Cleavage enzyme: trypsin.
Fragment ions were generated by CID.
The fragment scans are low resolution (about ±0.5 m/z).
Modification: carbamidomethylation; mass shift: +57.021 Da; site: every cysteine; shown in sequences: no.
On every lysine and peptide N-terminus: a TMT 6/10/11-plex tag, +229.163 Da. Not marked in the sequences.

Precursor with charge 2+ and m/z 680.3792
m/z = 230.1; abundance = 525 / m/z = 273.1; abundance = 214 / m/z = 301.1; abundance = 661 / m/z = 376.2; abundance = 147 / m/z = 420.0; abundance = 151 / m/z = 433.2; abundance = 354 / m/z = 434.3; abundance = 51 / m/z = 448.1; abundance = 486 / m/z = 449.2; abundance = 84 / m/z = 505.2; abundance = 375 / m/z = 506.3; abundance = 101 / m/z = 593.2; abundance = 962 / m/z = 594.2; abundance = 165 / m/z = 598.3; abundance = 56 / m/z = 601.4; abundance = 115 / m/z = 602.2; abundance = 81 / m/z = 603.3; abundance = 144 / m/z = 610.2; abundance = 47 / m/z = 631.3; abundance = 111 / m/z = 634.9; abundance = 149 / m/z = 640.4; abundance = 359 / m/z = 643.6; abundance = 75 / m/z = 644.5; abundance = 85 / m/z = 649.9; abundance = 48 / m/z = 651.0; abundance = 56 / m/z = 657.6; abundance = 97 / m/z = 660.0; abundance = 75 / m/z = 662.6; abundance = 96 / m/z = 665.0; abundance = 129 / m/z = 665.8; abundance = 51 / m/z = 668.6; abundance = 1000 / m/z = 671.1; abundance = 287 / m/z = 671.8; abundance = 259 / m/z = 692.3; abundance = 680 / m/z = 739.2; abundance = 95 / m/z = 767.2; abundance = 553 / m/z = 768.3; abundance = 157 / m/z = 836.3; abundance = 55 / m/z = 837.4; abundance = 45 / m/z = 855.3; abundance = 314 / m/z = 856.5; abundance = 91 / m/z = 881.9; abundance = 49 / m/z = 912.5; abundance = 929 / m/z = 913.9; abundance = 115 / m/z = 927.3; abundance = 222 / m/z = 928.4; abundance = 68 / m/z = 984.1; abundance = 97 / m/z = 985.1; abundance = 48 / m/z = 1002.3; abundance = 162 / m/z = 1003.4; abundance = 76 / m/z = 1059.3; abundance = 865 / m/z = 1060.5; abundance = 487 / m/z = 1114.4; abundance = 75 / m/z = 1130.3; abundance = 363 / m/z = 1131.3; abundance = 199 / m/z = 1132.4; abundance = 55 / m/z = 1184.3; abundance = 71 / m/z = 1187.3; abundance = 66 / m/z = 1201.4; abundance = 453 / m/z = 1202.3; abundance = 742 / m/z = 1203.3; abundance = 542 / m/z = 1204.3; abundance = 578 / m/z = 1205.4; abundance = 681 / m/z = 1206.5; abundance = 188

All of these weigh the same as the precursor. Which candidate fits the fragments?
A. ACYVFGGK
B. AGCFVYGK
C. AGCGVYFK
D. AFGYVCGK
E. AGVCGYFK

D

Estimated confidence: firm, 99%
Assigned peaks:
a1 273.1
b1 301.1
y1 376.2
a2 420.0
y2 433.2
y2 M+1 434.3
b2 448.1
b2 M+1 449.2
b3 505.2
b3 M+1 506.3
y3 593.2
y3 M+1 594.2
p-H2O 2+ 671.1
y4 692.3
b5 767.2
b5 M+1 768.3
y5 855.3
y5 M+1 856.5
y6 912.5
b6 927.3
b6 M+1 928.4
y7 1059.3
y7 M+1 1060.5